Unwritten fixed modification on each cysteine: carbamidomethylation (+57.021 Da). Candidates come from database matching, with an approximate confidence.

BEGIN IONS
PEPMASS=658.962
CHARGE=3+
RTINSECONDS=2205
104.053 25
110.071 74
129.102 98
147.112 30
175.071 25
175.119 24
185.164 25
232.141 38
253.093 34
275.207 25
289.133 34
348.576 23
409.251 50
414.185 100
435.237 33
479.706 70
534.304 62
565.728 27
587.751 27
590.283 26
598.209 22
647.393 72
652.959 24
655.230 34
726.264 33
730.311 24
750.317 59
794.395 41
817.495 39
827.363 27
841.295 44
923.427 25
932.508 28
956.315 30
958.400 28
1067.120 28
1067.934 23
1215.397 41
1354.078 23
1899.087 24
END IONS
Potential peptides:
1. HDTEN[Deamidated]GADDSDGILVCKK [0.95]
PTMs: deamidation on N5 | Molecular formula: C79H127N23O34S | Calculated monoisotopic mass: 1973.8636 Da | Explained intensity: 51% | Bonds covered: 13 of 17 | From protein: Methyltransferase (AXG93_3791s1070, A0A176WNM5) | Location: 603-620 | Taxon: Marchantia polymorpha | Observed mass: 1973.864 Da
Annotated peaks:
y1-H2O	129.102
imm(H)	110.071
y5	647.393
y4	534.304
y7(2+)	409.251
b8	841.295
b12	1215.397
y7	817.495
internal-CK	289.133
b2	253.093
b6	655.230
y3	435.237
b7	726.264
b9	956.315
y1	147.112
y2	275.207
prec-H2O(3+)	652.959
b5	598.209

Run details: Organism of origin: Marchantia polymorpha. The sample: run type: fraction series; material: thallus with rhizoids; pooled conditions: Tak-1, Tak-2, Mpfer-1, Mpmri-1; extract: strong cation exchange fractionation; fraction: SCX fraction 6. Proteolysis: trypsin. The spectra come from Q Exactive Plus, and fragmentation was by HCD.